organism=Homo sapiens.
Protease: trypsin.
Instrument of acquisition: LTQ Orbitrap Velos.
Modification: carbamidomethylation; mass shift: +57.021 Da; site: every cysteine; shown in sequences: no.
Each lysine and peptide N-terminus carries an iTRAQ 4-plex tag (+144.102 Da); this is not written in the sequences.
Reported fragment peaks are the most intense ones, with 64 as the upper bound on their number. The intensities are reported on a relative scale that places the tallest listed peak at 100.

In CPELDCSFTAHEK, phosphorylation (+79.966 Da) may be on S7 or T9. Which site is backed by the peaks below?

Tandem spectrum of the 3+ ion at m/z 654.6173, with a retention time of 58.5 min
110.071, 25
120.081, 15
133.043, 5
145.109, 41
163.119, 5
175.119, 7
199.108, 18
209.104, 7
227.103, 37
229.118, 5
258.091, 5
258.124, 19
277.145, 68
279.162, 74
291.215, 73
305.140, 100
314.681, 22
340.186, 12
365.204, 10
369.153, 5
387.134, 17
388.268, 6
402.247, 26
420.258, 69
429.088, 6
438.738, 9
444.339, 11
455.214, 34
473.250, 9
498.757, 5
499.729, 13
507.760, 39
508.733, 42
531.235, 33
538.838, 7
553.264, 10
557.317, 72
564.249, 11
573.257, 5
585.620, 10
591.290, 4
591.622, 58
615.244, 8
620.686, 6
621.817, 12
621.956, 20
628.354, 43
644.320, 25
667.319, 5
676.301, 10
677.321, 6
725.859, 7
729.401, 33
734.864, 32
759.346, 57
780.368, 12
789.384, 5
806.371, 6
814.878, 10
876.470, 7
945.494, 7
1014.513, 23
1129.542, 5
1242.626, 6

The peptide is CPELDCS(ph)FTAHEK, with the modification on S7. With the modification on S7 there is a fit to y5++ at 365.204, y6++ at 438.738 and y5 at 729.401; with it on T9 there is not.

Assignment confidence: 99%
Ion assignments:
immonium H 110.071
immonium F 120.081
immonium C(cam) 133.043
tag ion 145.109
PE-CO internal 199.108
AH internal 209.104
PE internal 227.103
LD internal 229.118
a1 277.145
y3++ 279.162
y1 291.215
b1 305.140
y4++ 314.681
PEL internal 340.186
y5++ 365.204
y2-H2O 402.247
y2 420.258
y6++ 438.738
PELD internal 455.214
y7-H3PO4++ 473.250
b3 531.235
y8-H3PO4++ 553.264
y3 557.317
PELDC internal 615.244
p-H3PO4+++ 621.956
y4 628.354
b4 644.320
y10-H3PO4++ 667.319
y5 729.401
b5 759.346
y12-H3PO4++ 780.368
y6 876.470
y7-H3PO4 945.494